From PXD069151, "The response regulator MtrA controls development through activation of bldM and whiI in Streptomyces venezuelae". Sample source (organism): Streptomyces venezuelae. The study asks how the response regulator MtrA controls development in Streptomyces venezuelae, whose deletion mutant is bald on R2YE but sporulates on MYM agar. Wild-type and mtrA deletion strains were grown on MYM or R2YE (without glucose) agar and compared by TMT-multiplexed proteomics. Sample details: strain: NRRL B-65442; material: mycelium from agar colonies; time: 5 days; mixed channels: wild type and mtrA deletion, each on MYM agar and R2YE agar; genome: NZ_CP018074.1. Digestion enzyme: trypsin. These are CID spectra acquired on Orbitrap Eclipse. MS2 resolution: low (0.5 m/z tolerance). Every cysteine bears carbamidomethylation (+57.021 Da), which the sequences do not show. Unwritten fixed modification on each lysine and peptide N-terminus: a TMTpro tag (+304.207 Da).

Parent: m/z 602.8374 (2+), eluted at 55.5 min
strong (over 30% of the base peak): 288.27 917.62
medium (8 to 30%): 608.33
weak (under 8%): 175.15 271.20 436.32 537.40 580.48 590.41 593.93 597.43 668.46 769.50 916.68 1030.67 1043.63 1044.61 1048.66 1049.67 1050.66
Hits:
  MTAPPDLR, 0.99
Calculated monoisotopic mass: 1203.6606 Da | Share of listed intensity explained: 88% | Precursor neutral mass: 1203.660 Da
Interpreted peaks:
175.15  y1
288.27  y2
597.43  y5
668.46  y6
769.50  y7
436.32  b1
537.40  b2
608.33  b3
917.62  b6
1030.67  b7
271.20  y2-NH3
590.41  b3-H2O
593.93  prec-H2O++